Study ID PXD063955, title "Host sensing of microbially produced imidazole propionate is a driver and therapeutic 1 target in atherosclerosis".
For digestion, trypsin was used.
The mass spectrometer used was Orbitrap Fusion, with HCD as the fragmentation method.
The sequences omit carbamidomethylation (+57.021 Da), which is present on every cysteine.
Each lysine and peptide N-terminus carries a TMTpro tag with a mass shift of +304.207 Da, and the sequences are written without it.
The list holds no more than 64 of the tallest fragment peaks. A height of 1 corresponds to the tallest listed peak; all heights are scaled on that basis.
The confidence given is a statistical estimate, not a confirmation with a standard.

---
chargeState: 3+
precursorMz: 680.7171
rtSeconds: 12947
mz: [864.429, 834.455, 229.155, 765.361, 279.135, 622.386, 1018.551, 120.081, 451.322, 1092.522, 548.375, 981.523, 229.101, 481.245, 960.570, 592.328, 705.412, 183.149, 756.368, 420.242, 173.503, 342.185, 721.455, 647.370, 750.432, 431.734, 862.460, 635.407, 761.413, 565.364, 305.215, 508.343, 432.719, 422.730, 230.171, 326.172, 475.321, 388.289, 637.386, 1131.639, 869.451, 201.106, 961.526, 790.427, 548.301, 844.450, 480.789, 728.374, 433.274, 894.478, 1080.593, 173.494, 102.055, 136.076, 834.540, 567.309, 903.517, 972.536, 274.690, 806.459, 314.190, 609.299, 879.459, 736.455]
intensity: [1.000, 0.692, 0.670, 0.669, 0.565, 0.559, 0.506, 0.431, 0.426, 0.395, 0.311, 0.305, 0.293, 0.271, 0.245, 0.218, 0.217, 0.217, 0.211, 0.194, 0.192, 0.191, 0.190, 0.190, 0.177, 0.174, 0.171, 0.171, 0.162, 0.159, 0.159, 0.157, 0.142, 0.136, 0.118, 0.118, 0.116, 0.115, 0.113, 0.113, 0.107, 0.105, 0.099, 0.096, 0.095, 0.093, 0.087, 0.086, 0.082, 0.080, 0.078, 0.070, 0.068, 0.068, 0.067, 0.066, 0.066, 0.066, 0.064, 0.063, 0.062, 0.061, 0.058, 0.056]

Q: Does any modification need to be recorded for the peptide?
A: No modifications to list.

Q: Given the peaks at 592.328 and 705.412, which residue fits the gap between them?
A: Here the gap is 113.084, a match for leucine or isoleucine (L/I) with its residue mass of 113.084.

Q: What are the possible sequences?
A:
* SEALEFVPIDSPK | 90%

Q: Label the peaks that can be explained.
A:
- y1, 451.322
- y2, 548.375
- y2^2, 274.690
- y3, 635.407
- y4, 750.432
- y6, 960.570
- y6^2, 480.789
- b3, 592.328
- b4, 705.412
- b5, 834.455
- b6, 981.523
- b7, 1080.593
- a5, 806.459
- internal PID, 326.172
- imm(E), 102.055
- imm(F), 120.081
- tag ion, 305.215
Probably co-isolated: DTEDVPMILVGNK (3+, m/z 680.38): y2 565.364, y3 622.386, y4 721.455, b4 765.361, y5 834.540, b5 864.429, b7 1092.522